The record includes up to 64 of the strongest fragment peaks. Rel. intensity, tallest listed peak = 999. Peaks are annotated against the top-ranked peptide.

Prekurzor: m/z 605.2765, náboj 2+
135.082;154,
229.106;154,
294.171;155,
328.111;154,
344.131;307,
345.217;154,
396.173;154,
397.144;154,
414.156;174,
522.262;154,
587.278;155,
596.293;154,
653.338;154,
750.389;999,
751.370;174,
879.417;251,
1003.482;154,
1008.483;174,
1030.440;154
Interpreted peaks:
- y5, 653.338
- y6 +P, 750.389
- y7 +E, 879.417
- y8 +E, 1008.483
Leading candidate: GGSEEPMDLFK
Probability correct: 0.90
PTMs: none
Formula: C52H80N12O19S
Matched intensity: 39%
Bond coverage: 4 of 10
Stretches of unproven order: G1-S3, M7-K11

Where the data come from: A mycobacterial DNA-binding protein with a long lysine-rich intrinsically disordered region was analysed for post-translational modifications by limited trypsin proteolysis. The native mycobacterial protein was compared with a recombinant version expressed in E. coli, which lacked the lysine methylation. The peptides result from digestion with trypsin. Instrument = TripleTOF 5600.